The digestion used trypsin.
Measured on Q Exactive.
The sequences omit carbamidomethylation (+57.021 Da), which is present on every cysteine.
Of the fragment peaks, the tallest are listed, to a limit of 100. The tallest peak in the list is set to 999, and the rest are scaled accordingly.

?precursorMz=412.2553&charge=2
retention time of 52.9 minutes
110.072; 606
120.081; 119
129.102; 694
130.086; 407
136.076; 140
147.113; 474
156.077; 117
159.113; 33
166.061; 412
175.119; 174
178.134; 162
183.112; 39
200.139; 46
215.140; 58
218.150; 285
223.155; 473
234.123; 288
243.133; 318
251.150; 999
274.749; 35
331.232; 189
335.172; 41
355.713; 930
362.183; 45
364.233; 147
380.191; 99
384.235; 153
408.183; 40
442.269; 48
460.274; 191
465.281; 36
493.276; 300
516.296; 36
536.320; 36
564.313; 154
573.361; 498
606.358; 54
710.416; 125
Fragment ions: 110.072 = Imm-H; 129.102 = y1-H2O+; 130.086 = y1-NH3+; 147.113 = y1+; 200.139 = y2-H2O+; 215.140 = int(IE-CO); 218.150 = y2+; 223.155 = a2+; 243.133 = int(IE); 251.150 = b2+; 331.232 = y3+; 355.713 = y6++; 362.183 = int(HIE-H2O); 364.233 = b3+; 380.191 = int(HIE); 442.269 = y4-H2O+; 460.274 = y4+; 465.281 = a4+; 493.276 = b4+; 573.361 = y5+; 606.358 = b5+; 710.416 = y6+
Assignment: LHIELAK, 0.99
PTMs: none | Elemental formula: C38H66N10O10 | Share of listed intensity explained: 78% | Cleavages seen: 6 of 6 | Order not shown by the fragments: none